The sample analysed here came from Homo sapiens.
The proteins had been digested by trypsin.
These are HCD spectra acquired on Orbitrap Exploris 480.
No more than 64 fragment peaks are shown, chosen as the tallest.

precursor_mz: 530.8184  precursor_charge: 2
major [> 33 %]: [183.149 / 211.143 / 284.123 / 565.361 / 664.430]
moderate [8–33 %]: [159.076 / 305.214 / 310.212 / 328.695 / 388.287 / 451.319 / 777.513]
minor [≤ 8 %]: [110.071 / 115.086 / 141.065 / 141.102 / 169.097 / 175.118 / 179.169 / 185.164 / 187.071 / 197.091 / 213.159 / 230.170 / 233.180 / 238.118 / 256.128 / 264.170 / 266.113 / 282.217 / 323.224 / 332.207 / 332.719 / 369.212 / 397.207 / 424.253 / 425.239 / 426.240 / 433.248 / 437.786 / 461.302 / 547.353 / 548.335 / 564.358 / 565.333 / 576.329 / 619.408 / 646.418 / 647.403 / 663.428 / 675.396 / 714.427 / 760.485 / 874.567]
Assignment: DAPIVNK[+304.2071] (confidence 98%)
Chemical formula: C41[13C]7H82N10[15N]2O14
Monoisotopic mass: 1059.6249 Da
Error: -2.5 ppm
Share of listed intensity explained: 86%
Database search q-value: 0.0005
Protein: Fibronectin (FN1, P02751)
Position in protein: 1163-1169
Protein's organism: Homo sapiens
Observed mass: 1059.622 Da
Peak annotations: 141.10 internal AP-CO, 159.08 a2, 169.10 internal AP, 183.15 internal PI-CO, 185.16 internal IV-CO, 187.07 b2, 211.14 internal PI, 213.16 internal IV, 256.13 a3, 266.11 b3-H2O, 284.12 b3, 305.21 whole tag, 310.21 internal PIV, 369.21 a4, 397.21 b4, 424.25 internal PIVN, 437.79 y5²⁺, 451.32 y1, 547.35 y2-H2O, 548.34 y2-NH3, 565.36 y2, 646.42 y3-H2O, 647.40 y3-NH3, 664.43 y3, 760.49 y4-NH3, 777.51 y4, 874.57 y5